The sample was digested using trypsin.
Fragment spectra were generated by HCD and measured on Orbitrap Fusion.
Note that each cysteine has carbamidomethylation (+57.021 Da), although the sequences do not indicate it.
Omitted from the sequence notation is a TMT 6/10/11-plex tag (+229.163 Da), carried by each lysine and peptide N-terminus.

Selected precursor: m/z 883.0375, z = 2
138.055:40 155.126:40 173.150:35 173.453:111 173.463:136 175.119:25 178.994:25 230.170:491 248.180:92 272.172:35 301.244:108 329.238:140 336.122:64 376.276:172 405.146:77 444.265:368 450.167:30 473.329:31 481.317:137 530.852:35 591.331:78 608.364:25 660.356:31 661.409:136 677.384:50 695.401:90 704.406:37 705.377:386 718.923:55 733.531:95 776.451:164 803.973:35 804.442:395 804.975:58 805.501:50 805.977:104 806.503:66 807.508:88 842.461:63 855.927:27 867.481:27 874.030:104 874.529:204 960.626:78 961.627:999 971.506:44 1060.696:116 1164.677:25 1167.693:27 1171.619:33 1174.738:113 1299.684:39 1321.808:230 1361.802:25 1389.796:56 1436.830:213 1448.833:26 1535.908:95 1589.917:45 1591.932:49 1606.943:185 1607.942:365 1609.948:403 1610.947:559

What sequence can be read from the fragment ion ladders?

In neutral form, the 2+ precursor at m/z 883.0375 has a mass of 1764.060 Da.

y series, C-terminal residue first, counted from water plus a proton (19.018):
y1 376.276: +357.258 = K(+229.16)
y2 733.531: +357.255 = K(+229.16)
y4 961.627: +228.096 = a gap, perhaps D + L/I, or E + V, or M + P, or N + N
y5 1060.696: +99.069 = V
y6 1174.738: +114.042 = N
y7 1321.808: +147.070 = F
y8 1436.830: +115.022 = D
MH+ - last y ion: 328.24 = V with the terminal +229.16

The b-ion series, read from the N-terminus, with a start of 1.007 (one proton):
b1 329.238: +328.231 = V with the terminal +229.16
b2 444.265: +115.027 = D
b3 591.331: +147.066 = F
b4 705.377: +114.046 = N
b5 804.442: +99.065 = V
b(n) 1389.796: +585.354 = a gap that this step does not resolve
From the final b ion to the whole peptide (MH+ minus water): 357.26 = K(+229.16)

Putting the steps together: VDFNV[228.096]KK. This is not a full sequence.

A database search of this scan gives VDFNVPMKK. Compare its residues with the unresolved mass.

PM weighs 228.093, for the gap of 228.096.
Calculated mass 1764.058 Da; observed 1764.060 Da.

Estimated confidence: high, 99%
Ions assigned:
961.627,y4
230.170,tag ion
804.442,b5
705.377,b4
444.265,b2
1321.808,y7
1436.830,y8
874.529,parent-17(2+)
376.276,y1
776.451,a5
329.238,b1
481.317,y4(2+)
661.409,y7(2+)
1060.696,y5
1174.738,y6
301.244,a1
874.030,parent-18(2+)
733.531,y2
695.401,b8(2+)
591.331,b3
1389.796,b8
718.923,y8(2+)
677.384,a4
530.852,y5(2+)
1361.802,a8